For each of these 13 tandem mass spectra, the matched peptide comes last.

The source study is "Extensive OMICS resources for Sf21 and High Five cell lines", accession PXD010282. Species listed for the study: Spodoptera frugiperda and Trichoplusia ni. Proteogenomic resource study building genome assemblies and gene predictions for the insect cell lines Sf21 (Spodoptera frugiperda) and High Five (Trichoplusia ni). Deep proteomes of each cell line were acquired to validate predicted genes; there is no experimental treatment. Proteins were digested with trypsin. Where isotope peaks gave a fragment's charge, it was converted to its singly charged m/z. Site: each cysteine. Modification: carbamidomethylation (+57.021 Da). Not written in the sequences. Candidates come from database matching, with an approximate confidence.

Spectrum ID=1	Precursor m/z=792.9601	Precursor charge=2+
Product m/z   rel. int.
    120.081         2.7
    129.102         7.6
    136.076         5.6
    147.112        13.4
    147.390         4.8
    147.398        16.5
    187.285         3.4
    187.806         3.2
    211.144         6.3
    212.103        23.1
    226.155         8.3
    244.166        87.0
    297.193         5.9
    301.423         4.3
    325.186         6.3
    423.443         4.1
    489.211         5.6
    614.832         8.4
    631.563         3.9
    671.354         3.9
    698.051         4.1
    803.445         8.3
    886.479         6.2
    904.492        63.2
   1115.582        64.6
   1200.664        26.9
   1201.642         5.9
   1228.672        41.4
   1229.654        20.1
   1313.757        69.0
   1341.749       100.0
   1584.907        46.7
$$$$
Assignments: y1 +K = 147.112; y2 +P = 244.166; b6 = 803.445; b7 +T = 904.492; b9 +PN = 1115.582; b10 +I = 1228.672; b10^2 = 614.832; b11 +I = 1341.749; y1-H2O = 129.102; y2-H2O = 226.155; b7-H2O = 886.479; a11 = 1313.757; p = 1584.907; internal-IP = 211.144; internal-PN = 212.103; internal-PNI = 325.186; Imm-Y = 136.076
Putative IDs:
  QRYELLTPNIIPK (confident, 99%)

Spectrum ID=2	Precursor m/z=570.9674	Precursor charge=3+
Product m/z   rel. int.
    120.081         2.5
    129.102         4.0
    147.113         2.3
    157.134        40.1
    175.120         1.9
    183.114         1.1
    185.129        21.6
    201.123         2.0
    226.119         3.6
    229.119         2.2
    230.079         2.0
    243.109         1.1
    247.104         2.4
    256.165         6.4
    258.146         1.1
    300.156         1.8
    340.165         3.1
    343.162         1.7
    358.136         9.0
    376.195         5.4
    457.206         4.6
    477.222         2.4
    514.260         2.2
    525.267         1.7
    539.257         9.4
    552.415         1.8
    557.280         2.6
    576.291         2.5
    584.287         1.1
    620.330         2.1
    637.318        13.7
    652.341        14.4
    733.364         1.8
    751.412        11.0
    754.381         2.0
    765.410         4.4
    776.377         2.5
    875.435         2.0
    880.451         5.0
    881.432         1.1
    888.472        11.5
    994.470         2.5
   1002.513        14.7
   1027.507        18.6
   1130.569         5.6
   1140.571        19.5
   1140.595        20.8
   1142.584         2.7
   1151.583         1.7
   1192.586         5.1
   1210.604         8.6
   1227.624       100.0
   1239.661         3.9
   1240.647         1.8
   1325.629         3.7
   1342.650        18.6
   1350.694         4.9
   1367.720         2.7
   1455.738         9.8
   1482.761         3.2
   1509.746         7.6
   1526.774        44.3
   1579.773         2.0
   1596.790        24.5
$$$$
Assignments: y1 +R = 175.120; y3 +SN = 376.195; y4 +Y = 539.257; y5 +L = 652.341; y6 +V = 751.412; y7 +H = 888.472; y8 +N = 1002.513; y9 +Q = 1130.569; y10 +P = 1227.624; y11 +D = 1342.650; y12 +L = 1455.738; y13 +A = 1526.774; b2 +AI = 185.129; b3 +A = 256.165; y9-NH3^2 = 557.280; y10-NH3 = 1210.604; y11-NH3 = 1325.629; y13-NH3 = 1509.746; a2 = 157.134; internal-LD-CO = 201.123; internal-PQ = 226.119; internal-LD = 229.119; internal-QN = 243.109; internal-ALD = 300.156; internal-PQN = 340.165; internal-PQNH = 477.222; internal-PQNHV = 576.291
Putative IDs:
  AIALDPQNHVLYSNR (confident, 99%)

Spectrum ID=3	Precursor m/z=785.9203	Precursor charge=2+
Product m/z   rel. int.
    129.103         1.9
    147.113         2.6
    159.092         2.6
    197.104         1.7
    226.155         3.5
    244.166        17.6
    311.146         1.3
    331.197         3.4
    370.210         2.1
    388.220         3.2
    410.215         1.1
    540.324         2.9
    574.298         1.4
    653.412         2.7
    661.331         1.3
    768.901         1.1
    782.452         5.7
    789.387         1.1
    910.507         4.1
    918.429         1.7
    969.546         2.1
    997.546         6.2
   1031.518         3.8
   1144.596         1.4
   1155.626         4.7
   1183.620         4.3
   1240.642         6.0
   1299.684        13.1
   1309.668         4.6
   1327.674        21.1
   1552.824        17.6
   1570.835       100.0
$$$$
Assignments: y1 +K = 147.113; y2 +P = 244.166; y3 +S = 331.197; y4 +G = 388.220; y5 +W = 574.298; y6 +S = 661.331; y7 +Q = 789.387; y8 +E = 918.429; y9 +L = 1031.518; y10 +I = 1144.596; b5 = 540.324; b6 +L = 653.412; b7 +E = 782.452; b8 +Q = 910.507; b9 +S = 997.546; b10 +W = 1183.620; b11 +G = 1240.642; b12 +S = 1327.674; y1-H2O = 129.103; y2-H2O = 226.155; y4-H2O = 370.210; b2-NH3 = 197.104; b3-NH3 = 311.146; b4-NH3 = 410.215; b12-H2O = 1309.668; a9 = 969.546; a10 = 1155.626; a12 = 1299.684; p = 1570.835; Imm-W = 159.092
Putative IDs:
  GRNVILEQSWGSPK (confident, 99%)

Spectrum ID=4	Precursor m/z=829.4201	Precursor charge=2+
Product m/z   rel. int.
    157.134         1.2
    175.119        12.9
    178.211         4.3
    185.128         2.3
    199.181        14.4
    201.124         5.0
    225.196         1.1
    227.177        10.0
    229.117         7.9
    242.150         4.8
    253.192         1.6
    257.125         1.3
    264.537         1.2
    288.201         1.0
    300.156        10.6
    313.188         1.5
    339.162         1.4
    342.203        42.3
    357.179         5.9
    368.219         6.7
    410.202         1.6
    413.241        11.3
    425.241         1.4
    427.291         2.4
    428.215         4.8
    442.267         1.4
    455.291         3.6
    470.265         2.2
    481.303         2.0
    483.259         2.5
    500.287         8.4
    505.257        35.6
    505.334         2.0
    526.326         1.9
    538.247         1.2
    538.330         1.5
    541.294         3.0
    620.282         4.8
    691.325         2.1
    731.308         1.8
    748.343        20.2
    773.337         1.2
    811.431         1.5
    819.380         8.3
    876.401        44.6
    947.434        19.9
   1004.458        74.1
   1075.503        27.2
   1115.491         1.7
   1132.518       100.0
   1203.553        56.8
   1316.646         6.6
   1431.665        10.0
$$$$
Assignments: y1 +R = 175.119; y2 +L = 288.201; y4 +GC = 505.257; y5 +D = 620.282; y6 +A = 691.325; y7 +G = 748.343; y8 +A = 819.380; y9 +G = 876.401; y10 +A = 947.434; y11 +G = 1004.458; y12 +A = 1075.503; y12^2 = 538.247; y13 +G = 1132.518; y14 +A = 1203.553; y15 +L = 1316.646; y16 +D = 1431.665; b2 +LL = 227.177; b3 +D = 342.203; b4 +L = 455.291; b5 +A = 526.326; y7-NH3 = 731.308; y13-NH3 = 1115.491; a2 = 199.181; a4 = 427.291; internal-LA-CO = 157.134; internal-LA = 185.128; internal-LD-CO = 201.124; internal-LD = 229.117; internal-LAG = 242.150; internal-AGAG = 257.125; internal-DLA = 300.156; internal-LAGA = 313.188; internal-DLAG = 357.179; internal-LDLA = 413.241
Putative IDs:
  LLDLAGAGAGAGADGCLR (confident, 99%)

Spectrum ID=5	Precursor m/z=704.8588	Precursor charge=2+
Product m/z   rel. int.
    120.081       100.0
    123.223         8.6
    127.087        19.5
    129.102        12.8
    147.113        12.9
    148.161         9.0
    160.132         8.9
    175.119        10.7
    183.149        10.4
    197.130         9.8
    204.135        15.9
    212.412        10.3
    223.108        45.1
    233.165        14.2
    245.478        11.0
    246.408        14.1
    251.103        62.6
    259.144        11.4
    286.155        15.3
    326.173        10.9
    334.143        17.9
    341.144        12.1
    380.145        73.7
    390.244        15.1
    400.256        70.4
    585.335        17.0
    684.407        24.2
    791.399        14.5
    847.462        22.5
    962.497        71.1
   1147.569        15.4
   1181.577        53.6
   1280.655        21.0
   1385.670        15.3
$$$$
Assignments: y1 +K = 147.113; y2 +G = 204.135; y4 +PV = 400.256; y6 +NA = 585.335; y7 +V = 684.407; y8 +Y = 847.462; y9 +D = 962.497; b3 +ADF = 334.143; y1-H2O = 129.102; internal-PV = 197.130; Imm-F = 120.081
Putative IDs:
  ADFLDYVNAPVGK (confident, 99%)

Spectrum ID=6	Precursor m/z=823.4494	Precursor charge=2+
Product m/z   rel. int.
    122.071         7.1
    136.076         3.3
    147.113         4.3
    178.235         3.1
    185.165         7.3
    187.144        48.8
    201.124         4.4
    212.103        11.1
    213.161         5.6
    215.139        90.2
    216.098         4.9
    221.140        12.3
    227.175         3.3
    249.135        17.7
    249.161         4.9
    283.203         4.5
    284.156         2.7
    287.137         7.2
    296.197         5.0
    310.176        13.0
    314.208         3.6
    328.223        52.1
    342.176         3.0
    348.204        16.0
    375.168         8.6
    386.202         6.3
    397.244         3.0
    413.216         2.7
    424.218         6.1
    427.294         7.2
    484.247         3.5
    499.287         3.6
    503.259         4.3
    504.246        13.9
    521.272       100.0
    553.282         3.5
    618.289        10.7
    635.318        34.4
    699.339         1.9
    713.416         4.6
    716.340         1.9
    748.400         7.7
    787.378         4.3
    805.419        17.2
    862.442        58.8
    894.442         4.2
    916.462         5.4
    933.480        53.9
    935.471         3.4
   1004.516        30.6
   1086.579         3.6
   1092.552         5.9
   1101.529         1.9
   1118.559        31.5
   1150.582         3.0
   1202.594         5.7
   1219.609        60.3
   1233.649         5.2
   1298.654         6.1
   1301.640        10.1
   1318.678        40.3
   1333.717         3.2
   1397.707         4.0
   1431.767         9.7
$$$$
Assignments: y1 +K = 147.113; y2 +Y = 310.176; y3 +N = 424.218; y4 +P = 521.272; y5 +N = 635.318; y6 +L = 748.400; y7 +G = 805.419; y8 +G = 862.442; y9 +A = 933.480; y10 +A = 1004.516; y11 +N = 1118.559; y12 +T = 1219.609; y13 +V = 1318.678; y14 +I = 1431.767; b2 +TL = 215.139; b3 +I = 328.223; b4 +V = 427.294; b7 +TNA = 713.416; y4-H2O = 503.259; y4-NH3 = 504.246; y5-NH3 = 618.289; y9-NH3 = 916.462; y11-NH3 = 1101.529; y13-NH3 = 1301.640; a2 = 187.144; internal-IV-CO = 185.165; internal-VT = 201.124; internal-NP = 212.103; internal-IV = 213.161; internal-TN = 216.098; internal-LI = 227.175; internal-TNA = 287.137; internal-IVT-H2O = 296.197; internal-IVT = 314.208; internal-GGLN = 342.176; internal-PNY = 375.168; internal-VTNA = 386.202; Imm-Y = 136.076
Putative IDs:
  TLIVTNAAGGLNPNYK (confident, 99%)

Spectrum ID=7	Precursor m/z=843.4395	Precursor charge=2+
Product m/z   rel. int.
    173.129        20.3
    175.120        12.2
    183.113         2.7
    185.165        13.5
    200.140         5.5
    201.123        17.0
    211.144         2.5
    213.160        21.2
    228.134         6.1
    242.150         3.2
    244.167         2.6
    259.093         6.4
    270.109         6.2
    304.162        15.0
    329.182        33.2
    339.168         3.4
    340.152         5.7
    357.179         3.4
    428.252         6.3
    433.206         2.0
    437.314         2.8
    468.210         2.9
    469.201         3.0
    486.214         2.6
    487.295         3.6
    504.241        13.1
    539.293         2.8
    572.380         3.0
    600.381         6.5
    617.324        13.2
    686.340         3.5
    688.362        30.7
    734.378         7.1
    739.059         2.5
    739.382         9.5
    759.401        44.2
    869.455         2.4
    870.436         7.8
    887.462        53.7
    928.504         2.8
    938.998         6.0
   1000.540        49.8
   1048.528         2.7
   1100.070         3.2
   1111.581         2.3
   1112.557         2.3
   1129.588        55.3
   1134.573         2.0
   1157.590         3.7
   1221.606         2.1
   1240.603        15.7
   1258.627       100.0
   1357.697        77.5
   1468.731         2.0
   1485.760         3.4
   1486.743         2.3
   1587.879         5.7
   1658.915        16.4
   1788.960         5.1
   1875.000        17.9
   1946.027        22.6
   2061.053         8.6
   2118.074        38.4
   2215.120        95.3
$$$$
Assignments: y1 +R = 175.120; y2 +E = 304.162; y3 +E = 433.206; y4 +A = 504.241; y5 +L = 617.324; y6 +A = 688.362; y7 +A = 759.401; y8 +Q = 887.462; y9 +L = 1000.540; y10 +E = 1129.588; y11 +E = 1258.627; y12 +V = 1357.697; y13 +Q = 1485.760; b2 +SL = 201.123; b3 +Q = 329.182; b4 +V = 428.252; b6 +EE = 686.340; y8-H2O = 869.455; y8-NH3 = 870.436; y10-H2O = 1111.581; y10-NH3 = 1112.557; y11-H2O = 1240.603; y13-NH3 = 1468.731; y13-H2O^2 = 734.378; b2-H2O = 183.113; a2 = 173.129; internal-QV-CO = 200.140; internal-QV = 228.134; internal-LQ = 242.150; internal-EE = 259.093; internal-QVE-H2O = 339.168; internal-QVE = 357.179
Putative IDs:
  SLQVEELQAALAEER (confident, 99%)

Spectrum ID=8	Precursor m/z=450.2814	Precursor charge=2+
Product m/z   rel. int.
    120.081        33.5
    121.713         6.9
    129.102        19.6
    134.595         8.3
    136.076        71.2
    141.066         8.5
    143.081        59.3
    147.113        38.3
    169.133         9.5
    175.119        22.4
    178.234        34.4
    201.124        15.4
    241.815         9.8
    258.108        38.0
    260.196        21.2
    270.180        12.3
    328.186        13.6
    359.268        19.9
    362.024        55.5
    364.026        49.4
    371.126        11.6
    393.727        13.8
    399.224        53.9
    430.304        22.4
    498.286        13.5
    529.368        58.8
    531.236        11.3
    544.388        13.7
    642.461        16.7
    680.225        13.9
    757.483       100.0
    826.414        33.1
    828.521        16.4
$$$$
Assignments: y1 +K = 147.113; y2 +L = 260.196; y3 +V = 359.268; y4 +A = 430.304; y5 +V = 529.368; y6 +L = 642.461; y7 +D = 757.483; y8 +A = 828.521; b2 +AA = 143.081; b3 +D = 258.108; y1-H2O = 129.102; internal-VAV = 270.180; internal-DLV = 328.186; internal-ADLV = 399.224
Putative IDs:
  AADLVAVLK (confident, 99%)

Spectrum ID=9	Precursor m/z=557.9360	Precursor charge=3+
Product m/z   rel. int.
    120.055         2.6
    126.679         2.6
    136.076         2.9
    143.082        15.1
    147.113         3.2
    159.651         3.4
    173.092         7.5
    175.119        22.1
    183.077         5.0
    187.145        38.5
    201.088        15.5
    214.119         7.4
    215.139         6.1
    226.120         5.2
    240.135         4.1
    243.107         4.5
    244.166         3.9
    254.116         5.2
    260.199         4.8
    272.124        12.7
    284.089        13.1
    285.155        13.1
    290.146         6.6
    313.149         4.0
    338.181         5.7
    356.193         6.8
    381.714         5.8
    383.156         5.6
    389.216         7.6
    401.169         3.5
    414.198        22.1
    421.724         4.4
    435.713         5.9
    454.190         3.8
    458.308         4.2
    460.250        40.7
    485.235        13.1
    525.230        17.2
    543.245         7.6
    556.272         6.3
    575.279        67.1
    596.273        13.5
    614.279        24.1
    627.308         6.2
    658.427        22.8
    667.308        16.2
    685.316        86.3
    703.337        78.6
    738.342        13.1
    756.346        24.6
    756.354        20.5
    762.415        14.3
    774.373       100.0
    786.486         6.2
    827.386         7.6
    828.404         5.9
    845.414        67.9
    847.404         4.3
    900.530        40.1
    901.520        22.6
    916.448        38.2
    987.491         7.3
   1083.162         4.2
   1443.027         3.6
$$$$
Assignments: y1 +R = 175.119; y2 +D = 290.146; y3 +V = 389.216; y4 +A = 460.250; y5 +D = 575.279; y6 +Q = 703.337; y7 +A = 774.373; y8 +A = 845.414; y9 +A = 916.448; y10 +A = 987.491; b2 +EA = 201.088; b3 +A = 272.124; b4 +E = 401.169; b6 +AA = 543.245; b7 +A = 614.279; b8 +A = 685.316; b9 +A = 756.354; b10 +A = 827.386; y10-H2O^2 = 485.235; y12-H2O^2 = 556.272; y14-H2O^2 = 627.308; b2-H2O = 183.077; b3-H2O = 254.116; b4-H2O = 383.156; b5-H2O = 454.190; b6-H2O = 525.230; b7-H2O = 596.273; b8-H2O = 667.308; b9-H2O = 738.342; a2 = 173.092; internal-AA = 143.082; internal-AAA = 214.119; internal-AAAA = 285.155; internal-QDAV = 414.198
Putative IDs:
  EAAEAAAAAAAAQDAVDR (confident, 99%)

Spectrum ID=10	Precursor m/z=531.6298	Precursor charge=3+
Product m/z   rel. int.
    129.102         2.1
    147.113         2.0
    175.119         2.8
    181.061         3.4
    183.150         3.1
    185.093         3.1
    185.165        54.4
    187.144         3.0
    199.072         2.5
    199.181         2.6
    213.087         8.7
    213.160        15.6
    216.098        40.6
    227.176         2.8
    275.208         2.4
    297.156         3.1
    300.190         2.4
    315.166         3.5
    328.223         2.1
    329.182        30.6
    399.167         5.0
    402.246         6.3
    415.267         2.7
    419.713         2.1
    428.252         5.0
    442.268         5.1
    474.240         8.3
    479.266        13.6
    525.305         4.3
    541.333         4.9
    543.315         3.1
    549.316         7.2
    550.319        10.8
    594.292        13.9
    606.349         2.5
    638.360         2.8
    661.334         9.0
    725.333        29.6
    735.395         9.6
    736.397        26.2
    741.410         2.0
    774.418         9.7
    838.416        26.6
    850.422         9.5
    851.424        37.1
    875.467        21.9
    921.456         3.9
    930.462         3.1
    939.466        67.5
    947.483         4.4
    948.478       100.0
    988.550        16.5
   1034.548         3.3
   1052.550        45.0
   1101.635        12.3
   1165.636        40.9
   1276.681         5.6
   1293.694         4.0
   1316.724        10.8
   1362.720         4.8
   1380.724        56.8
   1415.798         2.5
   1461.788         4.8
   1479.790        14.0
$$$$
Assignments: y1 +K = 147.113; y2 +K = 275.208; y4 +GM[+15.9949] = 479.266; y5 +D = 594.292; y6 +M = 725.333; y7 +L = 838.416; y7^2 = 419.713; y8 +T = 939.466; y9 +L = 1052.550; y10 +L = 1165.636; y11 +Q = 1293.694; y12 +S = 1380.724; y13 +V = 1479.790; b2 +IV = 213.160; b3 +S = 300.190; b4 +Q = 428.252; b5 +L = 541.333; y1-H2O = 129.102; y4-CH4SO = 415.267; y6-CH4SO = 661.334; y7-CH4SO = 774.418; y8-CH4SO = 875.467; y8-H2O = 921.456; y9-CH4SO = 988.550; y9-H2O = 1034.548; y10-CH4SO = 1101.635; y12-CH4SO = 1316.724; y12-H2O = 1362.720; y13-CH4SO = 1415.798; y13-H2O = 1461.788; a2 = 185.165; internal-LL-CO = 199.181; internal-SQ = 216.098; internal-LL = 227.176; internal-VSQ-H2O = 297.156; internal-VSQ = 315.166; internal-LLT = 328.223; internal-SQL = 329.182; internal-SQLL = 442.268
Putative IDs:
  IVSQLLTLMDGM[+15.9949]KK (confident, 99%)

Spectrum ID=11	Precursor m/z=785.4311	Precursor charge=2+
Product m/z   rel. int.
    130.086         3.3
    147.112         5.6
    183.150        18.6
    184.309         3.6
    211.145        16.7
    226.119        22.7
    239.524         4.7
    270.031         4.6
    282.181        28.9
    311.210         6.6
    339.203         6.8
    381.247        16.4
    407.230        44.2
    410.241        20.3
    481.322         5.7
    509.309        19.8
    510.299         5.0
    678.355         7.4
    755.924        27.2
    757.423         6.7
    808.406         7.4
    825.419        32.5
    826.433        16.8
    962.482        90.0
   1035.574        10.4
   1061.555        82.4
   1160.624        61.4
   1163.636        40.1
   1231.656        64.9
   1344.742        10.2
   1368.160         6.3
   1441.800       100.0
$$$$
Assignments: y1 +K = 147.112; y3 +PY = 407.230; y5 +RD = 678.355; y6 +F = 825.419; y7 +H = 962.482; y8 +V = 1061.555; y9 +V = 1160.624; y10 +A = 1231.656; y11 +L = 1344.742; y12 +P = 1441.800; b3 +GAP = 226.119; b4 +L = 339.203; b5 +A = 410.241; b6 +V = 509.309; b11 = 1163.636; y1-NH3 = 130.086; y6-NH3 = 808.406; a4 = 311.210; internal-PL-CO = 183.150; internal-PL = 211.145; internal-APL = 282.181; internal-PLAV = 381.247
Putative IDs:
  GAPLAVVHFRDPYK (confident, 99%)

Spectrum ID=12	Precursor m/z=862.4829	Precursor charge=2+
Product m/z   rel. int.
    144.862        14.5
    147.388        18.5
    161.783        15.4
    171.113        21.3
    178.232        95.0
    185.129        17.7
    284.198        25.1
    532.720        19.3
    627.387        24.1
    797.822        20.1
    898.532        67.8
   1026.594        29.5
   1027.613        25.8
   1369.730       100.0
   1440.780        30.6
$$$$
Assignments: y5 = 627.387; y8 +SIA = 898.532; y9 +Q = 1026.594; y12 +DDL = 1369.730; y13 +A = 1440.780; b2 +AV = 171.113; b3 +L = 284.198; internal-LA = 185.129
Putative IDs:
  AVLADDLQSIAPLLER (probable, 90%)

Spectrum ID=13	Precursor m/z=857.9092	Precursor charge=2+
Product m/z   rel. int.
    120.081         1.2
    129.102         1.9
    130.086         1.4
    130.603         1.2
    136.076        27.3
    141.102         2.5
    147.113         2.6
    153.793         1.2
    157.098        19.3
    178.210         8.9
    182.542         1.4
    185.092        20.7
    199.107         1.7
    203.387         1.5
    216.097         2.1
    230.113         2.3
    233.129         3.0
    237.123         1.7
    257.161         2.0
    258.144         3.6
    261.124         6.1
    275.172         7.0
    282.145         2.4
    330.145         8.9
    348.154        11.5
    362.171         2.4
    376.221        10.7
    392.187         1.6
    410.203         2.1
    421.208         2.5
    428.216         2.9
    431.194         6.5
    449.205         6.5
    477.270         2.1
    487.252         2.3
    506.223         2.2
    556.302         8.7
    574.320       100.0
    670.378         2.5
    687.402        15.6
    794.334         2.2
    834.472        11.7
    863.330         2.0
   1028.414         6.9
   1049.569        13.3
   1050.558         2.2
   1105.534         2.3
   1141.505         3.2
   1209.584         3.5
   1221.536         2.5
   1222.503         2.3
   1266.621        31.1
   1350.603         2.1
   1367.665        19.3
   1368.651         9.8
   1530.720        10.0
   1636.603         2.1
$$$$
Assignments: y1 +K = 147.113; y2 +Q = 275.172; y3 +T = 376.221; y4 +T = 477.270; y5 +P = 574.320; y6 +L = 687.402; y7 +F = 834.472; y9 +SQ = 1049.569; y10 +C = 1209.584; y11 +G = 1266.621; y12 +T = 1367.665; y13 +Y = 1530.720; b2 +SP = 185.092; b3 +Y = 348.154; b4 +T = 449.205; b5 +G = 506.223; b9 = 1028.414; b10 +L = 1141.505; y1-H2O = 129.102; y1-NH3 = 130.086; y2-H2O = 257.161; y2-NH3 = 258.144; y5-H2O = 556.302; y6-NH3 = 670.378; b3-H2O = 330.145; b4-H2O = 431.194; b8-H2O = 863.330; b11-NH3 = 1221.536; a2 = 157.098; a4 = 421.208; internal-PT = 199.107; internal-SQ = 216.097; internal-TQ = 230.113; internal-PY-CO = 233.129; internal-PY = 261.124; internal-PYT = 362.171; internal-PTTQ = 428.216; Imm-F = 120.081; Imm-Y = 136.076
Putative IDs:
  SPYTGCSQFLPTTQK (confident, 99%)